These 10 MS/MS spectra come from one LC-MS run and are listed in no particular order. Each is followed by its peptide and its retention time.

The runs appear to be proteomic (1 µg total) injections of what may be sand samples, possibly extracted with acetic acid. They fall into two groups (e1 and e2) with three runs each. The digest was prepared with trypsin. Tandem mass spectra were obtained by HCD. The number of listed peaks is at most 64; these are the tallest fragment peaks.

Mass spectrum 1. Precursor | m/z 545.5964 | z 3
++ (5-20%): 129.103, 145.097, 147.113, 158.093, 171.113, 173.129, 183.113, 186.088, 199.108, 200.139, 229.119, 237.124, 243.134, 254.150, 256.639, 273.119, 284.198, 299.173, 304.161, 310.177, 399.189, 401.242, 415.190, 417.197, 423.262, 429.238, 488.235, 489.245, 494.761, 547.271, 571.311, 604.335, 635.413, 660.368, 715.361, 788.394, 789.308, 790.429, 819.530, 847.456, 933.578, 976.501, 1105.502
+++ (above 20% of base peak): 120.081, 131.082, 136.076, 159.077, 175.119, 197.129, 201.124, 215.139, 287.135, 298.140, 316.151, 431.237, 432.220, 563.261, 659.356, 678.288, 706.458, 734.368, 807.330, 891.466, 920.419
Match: LSDITGQLEDMQER
Assignment confidence: 0.99
Other contenders: none
Explained peaks: 131.082 int. TG-CO, 158.093 y1-NH3, 159.077 int. TG, 173.129 a2, 175.119 y1, 183.113 b2-H2O, 186.088 int. GQ, 197.129 int. IT-H2O, 201.124 b2, 215.139 int. IT, 229.119 int. DI, 243.134 int. LE, 287.135 y2-NH3, 298.140 b3-H2O, 299.173 int. GQL, 304.161 y2, 316.151 b3, 401.242 a4, 415.190 y3-NH3, 417.197 int. SDIT, 429.238 b4, 432.220 y3, 563.261 y4, 678.288 y5, 715.361 b7, 807.330 y6, 920.419 y7, 1105.502 y9
Eluted at 47.0 min

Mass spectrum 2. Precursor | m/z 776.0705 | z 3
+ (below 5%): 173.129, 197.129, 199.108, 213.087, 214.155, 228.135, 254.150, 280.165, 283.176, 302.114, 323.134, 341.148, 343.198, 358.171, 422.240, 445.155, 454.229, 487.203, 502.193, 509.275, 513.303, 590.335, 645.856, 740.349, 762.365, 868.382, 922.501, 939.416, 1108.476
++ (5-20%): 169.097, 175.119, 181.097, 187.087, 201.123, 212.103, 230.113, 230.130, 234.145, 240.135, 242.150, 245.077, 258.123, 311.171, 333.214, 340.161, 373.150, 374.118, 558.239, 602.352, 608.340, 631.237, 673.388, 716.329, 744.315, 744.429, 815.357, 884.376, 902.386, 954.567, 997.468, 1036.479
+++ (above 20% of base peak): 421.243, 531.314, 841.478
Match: AWDEEIASIQTQLPAAAPTVSK
Assignment confidence: 0.99
Other contenders: none
Explained peaks: 169.097 int. PA, 173.129 int. SI-CO, 181.097 int. PT-H2O, 199.108 int. PT, 201.123 int. SI, 212.103 int. QT-H2O, 214.155 int. IQ-CO, 230.113 int. QT, 230.130 a2, 234.145 y2, 240.135 int. PAA, 242.150 int. IQ, 245.077 int. DE, 258.123 b2, 302.114 int. WD, 311.171 int. PAAA, 333.214 y3, 340.161 int. QTQ-H2O, 343.198 int. IQT, 358.171 int. QTQ, 373.150 b3, 374.118 int. DEE, 421.243 y9^2, 487.203 int. DEEI, 502.193 b4, 509.275 int. PAAAPT, 513.303 y5-H2O, 531.314 y5, 602.352 y6, 631.237 b5, 673.388 y7, 716.329 a6, 744.315 b6, 744.429 y8, 815.357 b7, 841.478 y9, 884.376 b8-H2O, 902.386 b8, 954.567 y10, 997.468 b9-H2O
Eluted at 63.8 min

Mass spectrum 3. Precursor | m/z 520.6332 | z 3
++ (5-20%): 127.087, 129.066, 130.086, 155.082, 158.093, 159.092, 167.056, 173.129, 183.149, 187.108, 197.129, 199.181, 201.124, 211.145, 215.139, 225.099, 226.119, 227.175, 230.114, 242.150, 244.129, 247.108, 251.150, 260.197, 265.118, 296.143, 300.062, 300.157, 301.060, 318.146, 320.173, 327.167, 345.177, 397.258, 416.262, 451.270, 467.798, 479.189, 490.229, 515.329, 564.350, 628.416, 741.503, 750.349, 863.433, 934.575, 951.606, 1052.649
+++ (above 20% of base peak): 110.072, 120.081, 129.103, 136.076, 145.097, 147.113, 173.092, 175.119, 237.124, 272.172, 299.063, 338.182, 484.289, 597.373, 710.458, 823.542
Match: TAATYTQLIISHLK
Assignment confidence: 0.99
Other contenders: none
Explained peaks: 110.072 H immonium, 129.103 y1-H2O, 130.086 y1-NH3, 136.076 Y immonium, 145.097 a2, 147.113 y1, 155.082 b2-H2O, 173.092 b2, 173.129 int. IS-CO, 199.181 int. LI-CO, 201.124 int. IS, 225.099 int. SH, 226.119 b3-H2O, 227.175 int. LI, 230.114 int. TQ, 237.124 int. TY-CO, 242.150 int. QL, 244.129 b3, 247.108 int. TY-H2O, 251.150 int. HL, 260.197 y2, 265.118 int. TY, 320.173 int. ISH-H2O, 327.167 b4-H2O, 338.182 int. ISH, 345.177 b4, 397.258 y3, 451.270 int. IISH, 484.289 y4, 490.229 b5-H2O, 597.373 y5, 710.458 y6, 823.542 y7, 934.575 y8-NH3, 951.606 y8, 1052.649 y9
Eluted at 56.6 min

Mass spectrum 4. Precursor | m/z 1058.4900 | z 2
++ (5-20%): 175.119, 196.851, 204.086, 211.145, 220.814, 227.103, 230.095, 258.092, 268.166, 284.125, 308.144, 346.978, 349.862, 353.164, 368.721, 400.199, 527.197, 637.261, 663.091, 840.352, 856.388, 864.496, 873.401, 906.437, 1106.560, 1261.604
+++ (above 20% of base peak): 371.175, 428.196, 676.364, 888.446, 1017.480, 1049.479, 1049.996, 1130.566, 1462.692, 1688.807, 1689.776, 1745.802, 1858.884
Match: C(+57.02)PIGPESNMLEPDTELASR
Assignment confidence: 0.99
Other contenders: none
Explained peaks: 175.119 y1, 211.145 int. PI, 227.103 int. PE, 230.095 a2, 258.092 b2, 268.166 int. PIG, 284.125 int. GPE, 353.164 b3-H2O, 371.175 b3, 400.199 a4, 428.196 b4, 676.364 y6, 873.401 y16^2, 888.446 y8, 1017.480 y9, 1049.479 p-H2O^2, 1130.566 y10, 1261.604 y11, 1462.692 y13, 1688.807 y15, 1745.802 y16, 1858.884 y17
Eluted at 50.1 min

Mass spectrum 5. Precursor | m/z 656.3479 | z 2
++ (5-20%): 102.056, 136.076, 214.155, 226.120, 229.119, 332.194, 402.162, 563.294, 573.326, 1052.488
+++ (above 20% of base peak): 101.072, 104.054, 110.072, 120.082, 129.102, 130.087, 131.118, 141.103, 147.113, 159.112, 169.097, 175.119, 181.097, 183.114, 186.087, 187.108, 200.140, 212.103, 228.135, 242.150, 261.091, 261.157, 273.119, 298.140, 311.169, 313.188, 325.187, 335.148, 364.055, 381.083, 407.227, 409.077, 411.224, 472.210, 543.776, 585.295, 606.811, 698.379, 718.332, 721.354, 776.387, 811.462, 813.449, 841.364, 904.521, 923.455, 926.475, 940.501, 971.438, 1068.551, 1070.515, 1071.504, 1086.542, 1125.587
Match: VSGQELLIHC(+57.02)R
Assignment confidence: 0.99
Other contenders: none
Explained peaks: 101.072 Q immonium, 102.056 E immonium, 110.072 H immonium, 159.112 a2, 169.097 b2-H2O, 175.119 y1, 187.108 b2, 226.120 b3-H2O, 273.119 int. SGQ, 335.148 y2, 402.162 int. SGQE, 472.210 y3, 563.294 y9^2, 585.295 y4, 606.811 y10^2, 698.379 y5, 811.462 y6, 940.501 y7, 1068.551 y8, 1125.587 y9
Eluted at 28.6 min

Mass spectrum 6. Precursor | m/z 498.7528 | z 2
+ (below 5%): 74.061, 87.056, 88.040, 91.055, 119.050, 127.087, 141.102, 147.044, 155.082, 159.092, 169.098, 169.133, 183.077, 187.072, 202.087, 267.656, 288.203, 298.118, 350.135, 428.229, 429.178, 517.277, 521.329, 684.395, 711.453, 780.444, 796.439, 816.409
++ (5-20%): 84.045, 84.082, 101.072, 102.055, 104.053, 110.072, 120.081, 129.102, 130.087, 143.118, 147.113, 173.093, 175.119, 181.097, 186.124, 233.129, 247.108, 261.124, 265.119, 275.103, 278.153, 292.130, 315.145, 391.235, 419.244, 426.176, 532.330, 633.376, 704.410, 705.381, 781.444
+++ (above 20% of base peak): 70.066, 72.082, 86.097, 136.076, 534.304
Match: YQWQIMK
Assignment confidence: 0.98
Other contenders: none
Explained peaks: 84.045 Q-NH3 immonium, 84.082 K-NH3 immonium, 86.097 L/I immonium, 101.072 Q immonium, 104.053 M immonium, 129.102 y1-H2O, 130.087 y1-NH3, 136.076 Y immonium, 147.113 y1, 159.092 W immonium, 261.124 y2-NH3, 275.103 b2-NH3, 278.153 y2, 292.130 b2, 391.235 y3, 428.229 int. WQI, 705.381 y5, 816.409 y6-NH3
Eluted at 41.7 min

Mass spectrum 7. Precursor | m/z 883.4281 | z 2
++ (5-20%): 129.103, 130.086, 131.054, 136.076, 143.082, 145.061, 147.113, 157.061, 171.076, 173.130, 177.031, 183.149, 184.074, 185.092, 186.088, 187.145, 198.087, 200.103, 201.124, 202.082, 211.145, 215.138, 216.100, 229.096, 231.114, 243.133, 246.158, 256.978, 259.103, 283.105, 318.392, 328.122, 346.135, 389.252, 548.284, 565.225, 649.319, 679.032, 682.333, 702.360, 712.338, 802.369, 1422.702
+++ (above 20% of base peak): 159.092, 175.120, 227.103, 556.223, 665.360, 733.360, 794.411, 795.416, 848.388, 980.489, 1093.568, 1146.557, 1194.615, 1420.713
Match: GSNSPETLWEEFTLR
Assignment confidence: 0.99
Other contenders: none
Explained peaks: 145.061 b2, 159.092 W immonium, 175.120 y1, 184.074 int. SN-H2O, 185.092 int. SP, 187.145 int. TL-CO, 202.082 int. SN, 215.138 int. TL, 227.103 int. PE, 259.103 b3, 328.122 b4-H2O, 346.135 b4, 389.252 y3, 665.360 y5, 794.411 y6, 795.416 y6 M+1, 980.489 y7, 1093.568 y8, 1194.615 y9, 1420.713 y11
Eluted at 75.3 min

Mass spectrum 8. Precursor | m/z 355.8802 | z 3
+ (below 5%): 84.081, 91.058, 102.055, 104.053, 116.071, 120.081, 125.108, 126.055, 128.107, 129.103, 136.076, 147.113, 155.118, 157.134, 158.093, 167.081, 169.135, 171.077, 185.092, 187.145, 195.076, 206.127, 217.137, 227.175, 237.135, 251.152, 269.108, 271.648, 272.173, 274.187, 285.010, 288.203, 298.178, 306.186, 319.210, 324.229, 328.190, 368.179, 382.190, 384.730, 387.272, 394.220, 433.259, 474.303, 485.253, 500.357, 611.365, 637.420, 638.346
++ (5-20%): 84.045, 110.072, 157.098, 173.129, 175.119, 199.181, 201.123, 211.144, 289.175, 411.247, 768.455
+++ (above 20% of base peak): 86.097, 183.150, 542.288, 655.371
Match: LSPLLMHVR
Assignment confidence: 0.99
Other contenders: none
Explained peaks: 86.097 L/I immonium, 104.053 M immonium, 110.072 H immonium, 157.098 int. SP-CO, 158.093 y1-NH3, 167.081 int. SP-H2O, 173.129 a2, 175.119 y1, 183.150 int. PL-CO, 185.092 int. SP, 199.181 int. LL-CO, 201.123 b2, 206.127 y3^2, 211.144 int. PL, 227.175 int. LL, 237.135 int. HV, 269.108 int. MH, 271.648 y4^2, 274.187 y2, 289.175 y7^3, 298.178 b3, 324.229 int. PLL, 328.190 y5^2, 382.190 int. LMH, 384.730 y6^2, 394.220 y3-NH3, 411.247 y3, 433.259 y7^2, 542.288 y4, 638.346 y5-NH3, 655.371 y5, 768.455 y6
Eluted at 34.8 min

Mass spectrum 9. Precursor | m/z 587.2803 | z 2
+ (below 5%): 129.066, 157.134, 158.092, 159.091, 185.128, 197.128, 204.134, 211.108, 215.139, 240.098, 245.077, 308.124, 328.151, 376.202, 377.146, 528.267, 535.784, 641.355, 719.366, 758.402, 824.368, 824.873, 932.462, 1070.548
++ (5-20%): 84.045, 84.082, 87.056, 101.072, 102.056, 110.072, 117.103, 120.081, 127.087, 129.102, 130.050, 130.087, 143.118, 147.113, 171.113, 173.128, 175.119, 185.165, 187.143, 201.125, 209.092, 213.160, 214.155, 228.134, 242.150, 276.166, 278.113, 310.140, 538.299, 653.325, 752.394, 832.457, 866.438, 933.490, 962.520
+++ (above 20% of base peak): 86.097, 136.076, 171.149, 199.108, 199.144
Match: SGYNVDSYIR
Assignment confidence: 0.99
Other contenders: none
Explained peaks: 86.097 L/I immonium, 87.056 N immonium, 136.076 Y immonium, 158.092 y1-NH3, 175.119 y1, 308.124 b3, 538.299 y4, 653.325 y5, 752.394 y6, 866.438 y7
Eluted at 37.3 min

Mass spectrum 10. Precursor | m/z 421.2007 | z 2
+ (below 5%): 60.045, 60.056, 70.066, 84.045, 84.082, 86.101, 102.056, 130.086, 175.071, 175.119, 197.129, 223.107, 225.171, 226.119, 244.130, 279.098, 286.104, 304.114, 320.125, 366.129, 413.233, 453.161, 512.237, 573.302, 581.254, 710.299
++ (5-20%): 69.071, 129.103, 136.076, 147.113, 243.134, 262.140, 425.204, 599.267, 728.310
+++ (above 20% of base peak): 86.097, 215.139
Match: IESSYDK
Assignment confidence: 0.99
Other contenders: none
Explained peaks: 60.045 S immonium, 84.045 E-H2O immonium, 84.082 K-NH3 immonium, 86.097 L/I immonium, 102.056 E immonium, 129.103 y1-H2O, 130.086 y1-NH3, 136.076 Y immonium, 147.113 y1, 175.071 int. SS, 215.139 a2, 243.134 b2, 244.130 y2-H2O, 262.140 y2, 279.098 int. YD, 286.104 int. ESS-H2O, 304.114 int. ESS, 366.129 int. SYD, 425.204 y3, 453.161 int. SSYD, 512.237 y4, 581.254 y5-H2O, 599.267 y5, 710.299 y6-H2O, 728.310 y6
Eluted at 9.0 min